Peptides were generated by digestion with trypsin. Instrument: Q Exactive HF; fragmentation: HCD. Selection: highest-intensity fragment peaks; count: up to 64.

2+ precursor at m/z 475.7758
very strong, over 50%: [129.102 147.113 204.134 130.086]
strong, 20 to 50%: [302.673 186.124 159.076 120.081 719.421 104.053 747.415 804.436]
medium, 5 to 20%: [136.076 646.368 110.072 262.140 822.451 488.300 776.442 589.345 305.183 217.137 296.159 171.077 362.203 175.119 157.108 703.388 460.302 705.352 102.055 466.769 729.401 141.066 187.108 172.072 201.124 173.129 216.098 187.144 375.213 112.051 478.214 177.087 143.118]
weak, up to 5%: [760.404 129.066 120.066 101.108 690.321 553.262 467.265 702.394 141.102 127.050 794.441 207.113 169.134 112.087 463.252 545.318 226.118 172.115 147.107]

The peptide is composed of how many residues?
The peptide is 9 residues long.

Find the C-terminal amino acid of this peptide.
Lysine (K).

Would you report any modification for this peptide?
No, nothing to report.

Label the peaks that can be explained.
Imm-K (101.108); Imm-R-NH3 (112.087); Imm-F (120.081); y1-H2O (129.102); y1-NH3 (130.086); int TG-H2O (141.066); y1 (147.113); int TG (159.076); y2-H2O (186.124); y2-NH3 (187.108); y2 (204.134); int GTG (216.098); y3 (305.183); y4 (362.203); b3 (375.213); a4 (460.302); y5 (463.252); parent-H2O++ (466.769); parent-NH3++ (467.265); b4 (488.300); b5 (589.345); b6 (646.368); a7 (719.421); b7-H2O (729.401); b7 (747.415); a8 (776.442); y8 (794.441); b8 (804.436)

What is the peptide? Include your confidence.
RFALTGTGK
Conf.: 99%

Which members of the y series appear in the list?
y1, y2, y3, y4, y5 and y8.

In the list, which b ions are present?
b3, b4, b5, b6, b7 and b8.

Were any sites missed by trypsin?
Yes: after R1 (1 in all).